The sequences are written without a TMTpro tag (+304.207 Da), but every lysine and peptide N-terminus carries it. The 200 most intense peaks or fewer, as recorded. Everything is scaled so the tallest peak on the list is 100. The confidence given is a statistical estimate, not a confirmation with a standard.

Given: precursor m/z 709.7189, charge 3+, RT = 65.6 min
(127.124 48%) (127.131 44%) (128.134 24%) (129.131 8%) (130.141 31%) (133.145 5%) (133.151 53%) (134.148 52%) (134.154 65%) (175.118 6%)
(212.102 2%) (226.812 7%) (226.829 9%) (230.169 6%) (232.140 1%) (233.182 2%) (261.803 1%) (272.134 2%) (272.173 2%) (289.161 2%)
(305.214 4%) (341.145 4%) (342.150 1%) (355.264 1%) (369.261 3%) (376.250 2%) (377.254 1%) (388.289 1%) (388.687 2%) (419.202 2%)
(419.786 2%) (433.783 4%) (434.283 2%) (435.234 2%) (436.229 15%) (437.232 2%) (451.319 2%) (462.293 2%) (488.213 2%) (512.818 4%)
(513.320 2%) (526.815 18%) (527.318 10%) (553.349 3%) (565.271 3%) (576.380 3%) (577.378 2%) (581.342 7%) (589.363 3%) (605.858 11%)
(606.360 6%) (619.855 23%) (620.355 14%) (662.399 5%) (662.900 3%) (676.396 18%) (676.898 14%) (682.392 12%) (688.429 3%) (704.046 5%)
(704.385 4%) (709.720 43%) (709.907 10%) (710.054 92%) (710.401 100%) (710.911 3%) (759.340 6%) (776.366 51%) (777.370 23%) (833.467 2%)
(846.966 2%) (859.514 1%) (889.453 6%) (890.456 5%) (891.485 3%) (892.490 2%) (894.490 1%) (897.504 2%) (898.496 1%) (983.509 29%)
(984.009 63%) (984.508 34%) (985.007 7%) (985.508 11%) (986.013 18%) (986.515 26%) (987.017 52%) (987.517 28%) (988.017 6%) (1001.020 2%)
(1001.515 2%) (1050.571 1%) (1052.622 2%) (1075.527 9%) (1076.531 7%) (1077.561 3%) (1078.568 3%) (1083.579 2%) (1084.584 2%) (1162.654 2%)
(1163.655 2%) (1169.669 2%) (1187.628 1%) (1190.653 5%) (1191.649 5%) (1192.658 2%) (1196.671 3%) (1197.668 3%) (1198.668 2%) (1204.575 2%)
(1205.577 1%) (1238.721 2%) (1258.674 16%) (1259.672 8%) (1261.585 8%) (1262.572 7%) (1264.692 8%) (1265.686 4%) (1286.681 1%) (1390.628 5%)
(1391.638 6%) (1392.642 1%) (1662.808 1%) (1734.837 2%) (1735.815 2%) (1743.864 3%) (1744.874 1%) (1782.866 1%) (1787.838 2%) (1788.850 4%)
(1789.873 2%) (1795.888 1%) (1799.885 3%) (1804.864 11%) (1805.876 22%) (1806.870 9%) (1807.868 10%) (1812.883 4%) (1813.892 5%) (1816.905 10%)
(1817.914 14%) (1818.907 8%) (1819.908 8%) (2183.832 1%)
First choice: KEGEWIPNEFGGR
Posterior probability: 0.99
Precursor mass error: -2.7 ppm
Intensity explained: 52%
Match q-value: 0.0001
Stretches of unproven order: P7-N8
What each peak is: 175.118 is y1+ | 232.140 is y2+ | 289.161 is y3+ | 436.229 is y4+ | 565.271 is y5+ | 776.366 is y7+ | 388.687 is y7++ | 889.453 is y8+ | 1075.527 is y9+ | 1204.575 is y10+ | 1261.585 is y11+ | 1390.628 is y12+ | 369.261 is b1++ | 433.783 is b2++ | 462.293 is b3++ | 1052.622 is b4+ | 526.815 is b4++ | 619.855 is b5++ | 676.396 is b6++ | 272.134 is y3-NH3+ | 419.202 is y4-NH3+ | 759.340 is y7-NH3+ | 704.046 is precursor-NH3+++ | 709.720 is precursor+++ | 341.145 is internal PNE | 488.213 is internal PNEF | 305.214 is whole tag | 127.124 is tag reporter | 127.131 is tag reporter | 128.134 is tag reporter | 129.131 is tag reporter | 130.141 is tag reporter | 133.145 is tag reporter | 133.151 is tag reporter | 134.148 is tag reporter | 134.154 is tag reporter | 342.150 is internal PNE isotope | 434.283 is b2++ isotope | 437.232 is y4+ isotope | 527.318 is b4++ isotope | 620.355 is b5++ isotope | 676.898 is b6++ isotope | 704.385 is precursor-NH3+++ isotope | 710.054 is precursor+++ isotope | 777.370 is y7+ isotope | 890.456 is y8+ isotope | 1076.531 is y9+ isotope | 1205.577 is y10+ isotope | 1391.638 is y12+ isotope | 1392.642 is y12+ 2nd isotope

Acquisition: Protease: trypsin. Mass spectrometer: Orbitrap Fusion Lumos.